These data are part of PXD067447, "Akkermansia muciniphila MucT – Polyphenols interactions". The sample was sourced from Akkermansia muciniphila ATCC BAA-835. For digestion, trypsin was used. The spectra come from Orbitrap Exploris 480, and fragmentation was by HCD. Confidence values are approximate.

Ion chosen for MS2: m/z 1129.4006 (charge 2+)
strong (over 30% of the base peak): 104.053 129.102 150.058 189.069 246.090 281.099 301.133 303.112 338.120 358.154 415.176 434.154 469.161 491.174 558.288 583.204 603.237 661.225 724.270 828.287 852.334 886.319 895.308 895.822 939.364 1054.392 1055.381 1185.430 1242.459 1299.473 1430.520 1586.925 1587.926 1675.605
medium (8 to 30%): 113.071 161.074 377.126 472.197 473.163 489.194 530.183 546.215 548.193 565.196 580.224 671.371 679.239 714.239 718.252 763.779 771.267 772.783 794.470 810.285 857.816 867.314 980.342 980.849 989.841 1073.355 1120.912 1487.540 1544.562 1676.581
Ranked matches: {"KSC[Propionamide]SCGSGASDMGGMGGMGGMGMM": "tentative"}
Fragment ions: 104.05 imm(M) | 150.06 y1 | 161.07 int. MG-28 | 189.07 int. MG | 246.09 int. MGG | 281.10 y2 | 303.11 int. GGMG | 338.12 y3 | 469.16 y4 | 580.22 b5 | 583.20 y6 | 714.24 y7 | 724.27 b7 | 763.78 b17-18^2 | 771.27 y8 | 772.78 b17^2 | 828.29 y9 | 852.33 b9 | 857.82 b19-18^2 | 886.32 b20-18^2 | 939.36 b10 | 980.34 b22-18^2 | 980.85 b22-17^2 | 1054.39 b11 | 1185.43 b12 | 1242.46 b13 | 1299.47 b14 | 1430.52 b15 | 1487.54 b16 | 1544.56 b17 | 1675.61 b18